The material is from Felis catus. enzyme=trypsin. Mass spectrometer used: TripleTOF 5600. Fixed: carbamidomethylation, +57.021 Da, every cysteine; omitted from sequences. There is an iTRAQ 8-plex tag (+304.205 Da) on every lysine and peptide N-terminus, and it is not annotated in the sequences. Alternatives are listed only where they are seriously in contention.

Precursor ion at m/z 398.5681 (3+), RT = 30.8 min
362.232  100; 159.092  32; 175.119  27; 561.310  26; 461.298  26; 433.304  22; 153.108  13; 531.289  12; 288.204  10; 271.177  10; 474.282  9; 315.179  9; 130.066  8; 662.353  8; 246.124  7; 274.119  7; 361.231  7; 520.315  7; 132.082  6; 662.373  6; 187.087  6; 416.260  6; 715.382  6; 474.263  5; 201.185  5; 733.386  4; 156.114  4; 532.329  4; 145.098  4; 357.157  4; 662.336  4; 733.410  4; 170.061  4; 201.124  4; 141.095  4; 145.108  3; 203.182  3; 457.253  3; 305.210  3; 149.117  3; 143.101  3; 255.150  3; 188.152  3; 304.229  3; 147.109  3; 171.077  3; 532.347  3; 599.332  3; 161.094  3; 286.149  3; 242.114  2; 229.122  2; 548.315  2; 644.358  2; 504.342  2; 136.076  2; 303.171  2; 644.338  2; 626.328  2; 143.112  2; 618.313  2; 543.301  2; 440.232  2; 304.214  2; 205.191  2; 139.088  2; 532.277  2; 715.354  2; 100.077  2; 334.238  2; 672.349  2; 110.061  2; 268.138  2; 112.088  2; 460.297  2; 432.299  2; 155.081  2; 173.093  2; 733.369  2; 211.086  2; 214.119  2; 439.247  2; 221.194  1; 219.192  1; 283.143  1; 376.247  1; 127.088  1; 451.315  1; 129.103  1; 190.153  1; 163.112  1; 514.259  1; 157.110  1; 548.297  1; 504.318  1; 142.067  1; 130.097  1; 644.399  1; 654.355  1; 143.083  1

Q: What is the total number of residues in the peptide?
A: 8 residues long.

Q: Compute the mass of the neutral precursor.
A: Computed: 1192.682 Da. Method: (m/z − 1.00728) × 3.

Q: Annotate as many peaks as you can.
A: 175.119 (y1+ +R); 288.204 (y2+ +L); 474.282 (y3+ +W); 561.310 (y4+ +S); 662.353 (y5+ +T); 733.410 (y6+ +A); 362.232 (b1+ +G); 461.298 (b2+ +V); 532.347 (b3+ +A); 157.110 (y1-H2O+); 271.177 (y2-NH3+); 457.253 (y3-NH3+); 543.301 (y4-H2O+); 644.358 (y5-H2O+); 715.382 (y6-H2O+); 334.238 (a1+); 433.304 (a2+); 504.342 (a3+); 145.098 (AT-CO internal); 155.081 (AT-H2O internal); 173.093 (AT internal); 246.124 (SW-CO internal); 274.119 (SW internal); 112.088 (immonium R-NH3); 159.092 (immonium W)

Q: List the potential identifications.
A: GVATSWLR (prob. 0.99)

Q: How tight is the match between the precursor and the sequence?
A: We calculate m/z 398.5696, so the error is -3.9 ppm.

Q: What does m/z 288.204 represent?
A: Peak at m/z 288.204, assigned y2+: the last 2 residues (LR), charge 1+.